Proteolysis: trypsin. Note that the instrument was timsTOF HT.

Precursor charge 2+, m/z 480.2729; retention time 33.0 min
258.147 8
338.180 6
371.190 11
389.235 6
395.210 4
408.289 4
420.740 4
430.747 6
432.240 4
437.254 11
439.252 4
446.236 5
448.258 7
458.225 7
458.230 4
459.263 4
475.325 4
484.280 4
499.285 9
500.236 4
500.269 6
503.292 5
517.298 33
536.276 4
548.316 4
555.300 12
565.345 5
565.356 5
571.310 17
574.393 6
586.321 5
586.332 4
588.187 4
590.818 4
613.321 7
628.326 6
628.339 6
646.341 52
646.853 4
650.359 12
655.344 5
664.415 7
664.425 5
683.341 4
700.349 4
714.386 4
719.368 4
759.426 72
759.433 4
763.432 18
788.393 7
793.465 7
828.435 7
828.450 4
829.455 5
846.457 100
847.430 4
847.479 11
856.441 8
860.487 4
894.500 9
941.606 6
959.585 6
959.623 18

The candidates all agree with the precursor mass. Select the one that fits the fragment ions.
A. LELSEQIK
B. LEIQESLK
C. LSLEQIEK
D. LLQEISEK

C, that is, LSLEQIEK. Per candidate, the matched b and y ions number 3 for A, 4 for B, 6 for C and 2 for D.

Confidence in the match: confident
Peak annotations: 258.147 y2-H2O | 371.190 LEQ internal | 389.235 y3 | 458.225 SLEQ internal | 484.280 LEQI internal | 499.285 y4-H2O | 500.236 EQIE internal | 500.269 y4-NH3 | 517.298 y4 | 571.310 b5 | 628.326 y5-H2O | 646.341 y5 | 759.426 y6 | 828.450 y7-H2O | 846.457 y7
Looks chimeric with: KEHLVEATNTEVKVYR, charge 4, m/z 479.76; its peaks: 338.180 y2 | 437.254 y3 | 565.345 y4 | 664.415 y5 | 894.500 y7